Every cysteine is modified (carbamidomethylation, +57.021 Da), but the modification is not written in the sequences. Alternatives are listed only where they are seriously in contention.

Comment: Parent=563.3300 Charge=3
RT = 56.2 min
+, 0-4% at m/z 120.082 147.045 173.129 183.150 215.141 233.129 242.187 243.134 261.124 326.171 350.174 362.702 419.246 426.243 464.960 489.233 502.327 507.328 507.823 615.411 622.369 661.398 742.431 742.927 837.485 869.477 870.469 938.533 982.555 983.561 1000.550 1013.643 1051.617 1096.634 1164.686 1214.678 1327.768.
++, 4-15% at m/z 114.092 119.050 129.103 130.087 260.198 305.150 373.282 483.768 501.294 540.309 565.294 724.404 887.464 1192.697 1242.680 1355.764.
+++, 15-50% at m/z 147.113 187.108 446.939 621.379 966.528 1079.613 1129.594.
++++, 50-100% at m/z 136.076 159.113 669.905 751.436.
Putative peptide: SVYPLDRLEIELLK
Conf.: high
Modifications: none
Chemical formula: C78H130N18O23
Precursor error: +7.4 ppm
Backbone bonds with an ion: 9 of 13
Protein match: Vascular cell adhesion protein 1 (VCAM1, P19320)
Annotation:
129.103 y1-H2O
130.087 y1-NH3
136.076 immonium Y
147.113 y1
159.113 a2
187.108 b2
215.141 int LE-CO
233.129 int YP-CO
242.187 y2-H2O
243.134 int LE
260.198 y2
261.124 int YP
326.171 int PLD
350.174 b3
373.282 y3
446.939 y11+++
489.233 int YPLD
501.294 y12+++
502.327 y4
507.328 y8++
615.411 y5
621.379 y10++
661.398 y11-NH3++
669.905 y11++
724.404 int PLDRLE
742.431 y12-H2O++
742.927 y12-NH3++
751.436 y12++
1013.643 y8

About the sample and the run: The sample was taken from Homo sapiens. Fragmentation = HCD.